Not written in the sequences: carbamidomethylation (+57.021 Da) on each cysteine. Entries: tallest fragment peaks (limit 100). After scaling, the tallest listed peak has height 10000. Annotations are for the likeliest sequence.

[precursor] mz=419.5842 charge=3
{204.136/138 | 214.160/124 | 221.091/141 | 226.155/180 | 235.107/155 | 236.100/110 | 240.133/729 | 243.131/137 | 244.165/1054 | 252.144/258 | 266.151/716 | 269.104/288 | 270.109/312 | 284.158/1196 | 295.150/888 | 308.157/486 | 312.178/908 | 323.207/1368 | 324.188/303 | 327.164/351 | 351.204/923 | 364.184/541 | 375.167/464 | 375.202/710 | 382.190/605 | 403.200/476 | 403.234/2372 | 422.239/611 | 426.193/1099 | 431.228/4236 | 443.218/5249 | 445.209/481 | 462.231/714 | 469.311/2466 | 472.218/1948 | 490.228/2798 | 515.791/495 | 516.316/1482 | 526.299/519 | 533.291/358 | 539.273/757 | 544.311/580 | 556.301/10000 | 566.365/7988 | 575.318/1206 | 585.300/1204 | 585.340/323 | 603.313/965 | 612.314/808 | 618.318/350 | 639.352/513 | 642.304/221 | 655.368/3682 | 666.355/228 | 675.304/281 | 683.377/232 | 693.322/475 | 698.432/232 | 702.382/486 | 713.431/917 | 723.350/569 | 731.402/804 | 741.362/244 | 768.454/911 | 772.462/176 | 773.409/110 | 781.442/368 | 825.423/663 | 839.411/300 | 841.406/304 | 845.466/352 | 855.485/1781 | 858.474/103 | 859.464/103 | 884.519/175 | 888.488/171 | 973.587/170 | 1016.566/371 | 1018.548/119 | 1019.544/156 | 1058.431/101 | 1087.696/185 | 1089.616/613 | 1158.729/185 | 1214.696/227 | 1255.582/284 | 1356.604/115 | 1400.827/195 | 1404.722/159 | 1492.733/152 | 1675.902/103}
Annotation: 226.155 (y2-H2O) | 244.165 (y2) | 266.151 (b3-H2O) | 284.158 (b3) | 323.207 (internal PPK) | 403.234 (a4) | 431.228 (b4) | 469.311 (y4) | 516.316 (a5) | 526.299 (b5-H2O) | 544.311 (b5) | 566.365 (y5) | 713.431 (y6) | 973.587 (y8)
Leading candidate: PSVFLFPPKPK (0.50); alternatively PSVFIFPPKPK (0.50)
I/L variants: identical fragment masses.
Observed mass: 1255.731 Da

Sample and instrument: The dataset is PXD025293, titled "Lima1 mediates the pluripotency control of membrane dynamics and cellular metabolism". Derived from Mus musculus. Recorded for this sample: treatment: proximity-dependent biotinylation of Lima1 interactors; extract: anti-biotin antibody enrichment of biotinylated peptides. Proteins were subjected to digestion with trypsin. Acquisition instrument: timsTOF Pro. These are deconvoluted peaks, so an ion of higher charge, the precursor included, can appear at its 1+ m/z.